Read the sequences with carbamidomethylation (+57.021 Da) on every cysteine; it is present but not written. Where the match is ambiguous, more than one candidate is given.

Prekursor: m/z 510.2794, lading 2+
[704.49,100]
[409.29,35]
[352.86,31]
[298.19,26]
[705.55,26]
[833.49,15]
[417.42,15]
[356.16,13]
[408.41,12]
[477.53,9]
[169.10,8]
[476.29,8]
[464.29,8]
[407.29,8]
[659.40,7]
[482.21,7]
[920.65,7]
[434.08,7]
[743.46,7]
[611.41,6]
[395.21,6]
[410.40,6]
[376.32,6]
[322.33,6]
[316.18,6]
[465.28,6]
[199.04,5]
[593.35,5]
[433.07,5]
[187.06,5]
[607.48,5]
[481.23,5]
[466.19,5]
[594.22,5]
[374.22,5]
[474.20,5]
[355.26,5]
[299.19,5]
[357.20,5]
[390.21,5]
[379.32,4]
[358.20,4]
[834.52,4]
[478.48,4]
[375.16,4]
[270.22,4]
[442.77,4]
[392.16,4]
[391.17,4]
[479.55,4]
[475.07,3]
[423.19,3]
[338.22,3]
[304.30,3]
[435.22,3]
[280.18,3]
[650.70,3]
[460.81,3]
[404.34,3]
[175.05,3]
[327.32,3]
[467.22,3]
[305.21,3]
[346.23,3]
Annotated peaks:
169.10 → b2-H2O+
298.19 → b3-H2O+
316.18 → b3+
322.33 → y2+
352.86 → y6++
395.21 → b4-H2O+
408.41 → y7-H2O++
409.29 → y3+
410.40 → y3+ isotope
417.42 → y7++
593.35 → b6-H2O+
607.48 → y5+
611.41 → b6+
704.49 → y6+
705.55 → y6+ isotope
833.49 → y7+
834.52 → y7+ isotope
First choice: VSEPVVSFR (prob. 99%)
Mods: none
Monoisotopic mass: 1018.5447 Da
Cleavages seen: 5 of 8
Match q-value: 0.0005
Source protein: Elongation factor 2 (TCDM_01229, V5DRS6)
Residues: 559-567

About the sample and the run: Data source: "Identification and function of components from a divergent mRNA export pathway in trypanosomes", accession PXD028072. This sample is of Trypanosoma cruzi Dm28c origin. Sample details: strain: Dm28c; genotype: wild type. The enzyme used for digestion was trypsin. The instrument in this experiment was LTQ Orbitrap XL ETD. Expect fragment mass errors of up to 0.5 m/z.